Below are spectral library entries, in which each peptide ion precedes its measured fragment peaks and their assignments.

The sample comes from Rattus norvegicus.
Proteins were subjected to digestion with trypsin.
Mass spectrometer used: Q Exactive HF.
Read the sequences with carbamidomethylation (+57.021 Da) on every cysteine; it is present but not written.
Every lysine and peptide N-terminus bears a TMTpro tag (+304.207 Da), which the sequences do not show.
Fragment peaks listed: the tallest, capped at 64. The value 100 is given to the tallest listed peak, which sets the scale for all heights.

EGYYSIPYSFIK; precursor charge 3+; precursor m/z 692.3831
110.07(9);120.08(20) <Imm-F>;136.08(50) <Imm-Y>;159.09(5);175.12(3);207.11(5) <internal SF-28>;227.10(3);230.17(8);233.09(9) <internal YS-18>;233.13(42) <internal PY-28>
233.16(3);233.18(6);235.11(3) <internal SF>;251.10(5) <internal YS>;261.12(23) <internal PY>;305.21(11) <cleaved tag>;314.14(4);323.22(6);330.14(23) <internal PYS-18>;348.16(20) <internal PYS>
348.26(4);388.29(5);418.30(3);434.26(12) <b1>;449.22(5);450.32(3);451.32(94) <y1>;467.23(5);477.21(8);491.28(20) <b2>
495.22(6) <internal PYSF>;546.36(3);548.37(3);564.40(59) <y2>;580.31(3);582.36(4);604.36(3);626.35(14) <a3>;654.34(68) <b3>;711.47(32) <y3>
712.41(4);741.42(3);780.49(4) <y4-18>;789.41(9) <a4>;798.51(55) <y4>;817.41(45) <b4>;848.48(4);855.47(4);876.44(12) <a5>;886.43(99) <b5-18>
904.44(100) <b5>;943.56(3) <y5-18>;957.53(3);961.57(17) <y5>;971.51(5);989.53(17) <a6>;999.51(30) <b6-18>;1017.52(37) <b6>;1040.61(6) <y6-18>;1058.62(44) <y6>
1083.58(13);1182.64(4);1505.90(3);2272.29(3)
Probability correct: 99%

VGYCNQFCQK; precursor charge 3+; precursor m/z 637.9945
110.07(20);116.02(7);120.08(38) <Imm-F>;136.08(47) <Imm-Y>;146.06(14);165.10(6);174.06(10);175.12(10);178.06(5);226.08(9)
227.07(5);230.17(11);233.18(8);243.11(5) <internal NQ>;244.09(15);275.08(12) <internal CN>;305.21(23) <cleaved tag>;323.22(13);376.29(7) <a1>;386.11(8)
388.29(18);404.28(29) <b1>;418.30(7);425.21(6);451.32(67) <y1>;461.30(60) <b2>;555.36(13);556.25(23);562.32(8);562.35(28) <y2-17>
567.31(8);579.38(34) <y2>;596.37(29) <a3>;613.36(5);624.37(100) <b3>;626.39(7);641.39(9);671.28(16);693.39(19);697.43(6)
708.46(9);722.38(10) <y3-17>;739.41(62) <y3>;756.40(13) <a4>;784.40(45) <b4>;786.31(16);878.42(8);886.48(23) <y4>;898.44(27) <b5>;915.47(8)
925.54(8);998.51(6) <a6>;1026.50(33) <b6>;1114.63(10);1117.64(11);1172.52(10);1218.61(8);1274.76(66);1332.65(13);1335.58(9)
1438.75(7);1453.62(6);1495.72(12);1610.74(10)
Probability correct: 99%

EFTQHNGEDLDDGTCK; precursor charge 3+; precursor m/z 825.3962
110.07(77) <Imm-H>;230.17(9);233.18(7);252.11(8) <internal HN>;305.21(9) <cleaved tag>;323.22(7);388.29(5);434.26(19) <b1>;451.32(24) <y1>;553.20(6)
581.33(18) <b2>;611.35(35) <y2>;654.38(5) <a3>;664.36(12) <b3-18>;682.37(31) <b3>;699.40(10);712.40(15) <y3>;766.40(5);769.42(56) <y4>;781.31(5)
782.44(16) <a4>;792.42(18) <b4-18>;810.43(100) <b4>;884.45(35) <y5>;919.50(16) <a5>;947.49(39) <b5>;964.52(8);981.46(5) <y6-18>;999.47(39) <y6>;1033.54(9) <a6>
1061.53(39) <b6>;1112.56(21) <y7>;1118.55(20) <b7>;1202.49(5);1202.58(5);1205.50(7);1219.60(9) <a8>;1227.58(16) <y8>;1230.57(8) <b8-17>;1247.60(26) <b8>
1327.58(5);1345.60(28) <b9-17>;1362.62(76) <b9>;1413.65(16) <y10>;1447.71(5) <a10>;1475.71(9) <b10>;1509.67(5) <y11-18>;1527.70(9) <y11>;1549.64(5);1573.71(12) <b11-17>
1590.74(21) <b11>;1664.75(12) <y12>;1688.74(9) <b12-17>;1705.76(24) <b12>;1762.78(6) <b13>;2279.01(6);2296.01(15);2300.02(13);2313.01(15);2317.03(23)
2438.14(6);2456.15(19);2473.32(6);2474.16(17) <p>
Probability correct: 99%